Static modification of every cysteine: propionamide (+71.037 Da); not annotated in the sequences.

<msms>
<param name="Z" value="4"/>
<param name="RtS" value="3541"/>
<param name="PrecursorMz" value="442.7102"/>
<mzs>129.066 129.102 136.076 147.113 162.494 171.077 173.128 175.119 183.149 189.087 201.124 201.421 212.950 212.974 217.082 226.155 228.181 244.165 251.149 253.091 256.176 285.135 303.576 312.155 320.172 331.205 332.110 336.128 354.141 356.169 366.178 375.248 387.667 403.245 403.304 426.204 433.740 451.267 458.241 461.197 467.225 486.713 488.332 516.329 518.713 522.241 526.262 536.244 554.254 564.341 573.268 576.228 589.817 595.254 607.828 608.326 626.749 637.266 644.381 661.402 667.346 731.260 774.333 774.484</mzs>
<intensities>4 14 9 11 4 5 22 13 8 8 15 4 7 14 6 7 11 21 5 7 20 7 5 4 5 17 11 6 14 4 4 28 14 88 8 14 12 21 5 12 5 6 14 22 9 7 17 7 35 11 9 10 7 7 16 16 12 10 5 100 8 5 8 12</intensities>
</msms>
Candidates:
- RVFITDDFHDMM[+15.9949]PK, 0.50
- RVFITDDFHDM[+15.9949]MPK, 0.45
From protein: Endoplasmin (HSP90B1, Q95M18)
Protein positions: 415-428
Organism: Bos taurus
Fragment annotation for the leading candidate: y1-H2O = 129.10, y1 = 147.11, y2-H2O = 226.16, a2 = 228.18, y2 = 244.17, b2 = 256.18, int. TDD = 332.11, a3 = 375.25, y6++ = 387.67, b3 = 403.25, y4-CH4SO = 458.24, y7++ = 461.20, y8-CH4SO++ = 486.71, a4 = 488.33, b4 = 516.33, y8++ = 518.71, y4 = 522.24, y5-CH4SO = 573.27, y9++ = 576.23, y10++ = 626.75, y5 = 637.27, y6 = 774.33
Probably mixed in: LSTDHIPILYR/3 at m/z 443.25, with y1 = 175.12, b2 = 201.12, y3 = 451.27, b5 = 554.25, y5 = 661.40, y6 = 774.48

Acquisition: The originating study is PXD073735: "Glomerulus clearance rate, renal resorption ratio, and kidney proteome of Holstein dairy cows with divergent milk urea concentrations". Sample from Bos taurus. Experimental condition: strain: German Holstein; material: kidney cortex and medulla; medium: total mixed ration, 15% crude protein. The peptides come from proteins digested with trypsin. MS/MS acquired on Q Exactive HF.